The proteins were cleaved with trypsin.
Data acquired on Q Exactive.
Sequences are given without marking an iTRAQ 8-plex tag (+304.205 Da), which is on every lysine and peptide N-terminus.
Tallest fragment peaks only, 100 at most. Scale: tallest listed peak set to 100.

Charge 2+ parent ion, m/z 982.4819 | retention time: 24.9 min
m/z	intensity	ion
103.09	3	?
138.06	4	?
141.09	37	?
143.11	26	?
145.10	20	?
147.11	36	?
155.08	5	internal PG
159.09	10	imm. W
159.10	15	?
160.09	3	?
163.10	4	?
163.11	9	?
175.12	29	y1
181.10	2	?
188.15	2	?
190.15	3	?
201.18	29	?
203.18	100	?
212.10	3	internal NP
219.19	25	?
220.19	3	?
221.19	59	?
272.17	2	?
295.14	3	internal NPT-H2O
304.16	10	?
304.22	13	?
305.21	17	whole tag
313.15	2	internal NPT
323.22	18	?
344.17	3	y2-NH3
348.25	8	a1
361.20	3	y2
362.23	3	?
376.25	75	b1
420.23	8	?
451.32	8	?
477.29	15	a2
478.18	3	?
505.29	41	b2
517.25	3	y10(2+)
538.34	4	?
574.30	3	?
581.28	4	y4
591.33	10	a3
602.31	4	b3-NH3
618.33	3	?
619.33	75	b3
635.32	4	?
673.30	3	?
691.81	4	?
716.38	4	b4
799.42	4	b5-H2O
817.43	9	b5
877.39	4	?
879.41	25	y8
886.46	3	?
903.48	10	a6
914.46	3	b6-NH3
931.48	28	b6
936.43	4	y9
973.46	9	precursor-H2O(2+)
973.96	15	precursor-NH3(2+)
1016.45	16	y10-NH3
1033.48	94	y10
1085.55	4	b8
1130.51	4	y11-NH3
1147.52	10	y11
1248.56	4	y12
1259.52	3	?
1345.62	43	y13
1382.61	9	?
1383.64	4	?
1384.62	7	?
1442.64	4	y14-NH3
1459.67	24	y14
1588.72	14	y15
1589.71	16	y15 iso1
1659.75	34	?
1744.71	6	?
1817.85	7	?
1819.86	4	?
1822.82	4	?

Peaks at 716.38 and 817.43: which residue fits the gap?
gap=101.05; residue=threonine (T); residue mass=101.05

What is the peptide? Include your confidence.
AENPTNPGPGGSGYWR, probability 99%

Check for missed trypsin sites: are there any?
No site was missed.

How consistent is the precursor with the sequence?
Expected m/z 982.4818; deviation +0.1 ppm.

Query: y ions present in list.
y1, y2, y4, y8, y9, y10, y11, y12, y13, y14 and y15.